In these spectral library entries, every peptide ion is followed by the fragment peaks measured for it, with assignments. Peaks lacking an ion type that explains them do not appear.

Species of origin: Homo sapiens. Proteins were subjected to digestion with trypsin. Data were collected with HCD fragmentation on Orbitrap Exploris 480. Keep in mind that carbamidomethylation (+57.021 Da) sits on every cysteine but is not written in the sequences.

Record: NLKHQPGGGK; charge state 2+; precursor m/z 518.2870
200.14 / 85 a2
204.13 / 9 y2
228.13 / 21 b2
242.19 / 6 internal LK
261.16 / 9 y3
266.12 / 13 internal HQ
318.18 / 7 y4
338.22 / 3 b3-H2O
339.20 / 5 b3-NH3
340.68 / 12 y7^2
356.23 / 6 b3
394.22 / 5 internal KHQ
396.21 / 3 y8-NH3^2
404.72 / 42 y8^2
415.23 / 97 y5
461.27 / 20 y9^2
475.28 / 20 b4-H2O
493.29 / 6 b4
509.28 / 17 p-H2O^2
509.77 / 75 p-NH3^2
526.26 / 22 y6-NH3
543.29 / 19 y6
603.34 / 2 b5-H2O
604.32 / 8 b5-NH3
621.35 / 31 b5
680.34 / 100 y7
718.40 / 1 b6
758.39 / 1 b7-NH3
775.42 / 3 b7
791.41 / 1 y8-NH3
808.44 / 55 y8
815.41 / 1 b8-NH3
832.44 / 4 b8
872.43 / 1 b9-NH3
889.46 / 4 b9
921.53 / 1 y9
Confidence: 0.99

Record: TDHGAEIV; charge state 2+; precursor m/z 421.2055
231.17 / 7 y2
253.09 / 2 internal DH
266.12 / 2 internal HGA
297.12 / 3 b6-H2O^2
306.12 / 4 b6^2
336.13 / 4 b3-H2O
354.14 / 12 b3
395.17 / 9 internal HGAE
411.16 / 8 b4
454.20 / 4 a5
464.19 / 3 b5-H2O
482.20 / 19 b5
583.25 / 10 a6
593.23 / 9 b6-H2O
611.24 / 100 b6
696.33 / 7 a7
706.31 / 7 b7-H2O
724.32 / 28 b7
Confidence: 0.98